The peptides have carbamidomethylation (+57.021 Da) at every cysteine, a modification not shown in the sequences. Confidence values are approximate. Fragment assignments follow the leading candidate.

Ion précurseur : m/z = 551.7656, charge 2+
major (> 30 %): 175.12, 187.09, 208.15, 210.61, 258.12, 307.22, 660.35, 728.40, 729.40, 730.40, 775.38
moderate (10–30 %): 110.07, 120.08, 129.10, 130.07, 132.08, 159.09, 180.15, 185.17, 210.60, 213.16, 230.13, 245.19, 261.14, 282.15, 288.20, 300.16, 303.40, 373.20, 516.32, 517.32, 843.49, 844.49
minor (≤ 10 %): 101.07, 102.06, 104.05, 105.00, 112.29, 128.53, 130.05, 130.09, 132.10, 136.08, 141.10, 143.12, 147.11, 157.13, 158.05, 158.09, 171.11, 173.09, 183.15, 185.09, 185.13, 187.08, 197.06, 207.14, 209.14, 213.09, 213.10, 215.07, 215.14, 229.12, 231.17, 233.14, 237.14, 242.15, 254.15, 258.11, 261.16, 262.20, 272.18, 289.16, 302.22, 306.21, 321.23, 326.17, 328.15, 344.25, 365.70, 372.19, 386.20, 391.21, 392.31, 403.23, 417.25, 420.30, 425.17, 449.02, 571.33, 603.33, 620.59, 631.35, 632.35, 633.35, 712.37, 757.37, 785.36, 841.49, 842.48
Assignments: 175.12 y1 +R; 288.20 y2 +I; 417.25 y3 +E; 603.33 y4 +W; 660.35 y5 +G; 775.38 y6 +D; 158.05 b1 +[Formyl]-E; 215.07 b2 +G; 328.15 b3 +I; 158.09 y1-NH3; 757.37 y6-H2O; 197.06 b2-H2O; 425.17 b4-H2O; 130.05 a1; 300.16 a3; 102.06 Imm-E; 159.09 Imm-W
Ranking:
#1 [Formyl]-EGIDGWEIR (confidence 0.80)
#2 other (confidence 0.20)

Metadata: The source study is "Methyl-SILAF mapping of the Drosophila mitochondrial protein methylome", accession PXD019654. Organism(s): Drosophila melanogaster. Protease: trypsin. Fragmentation: HCD.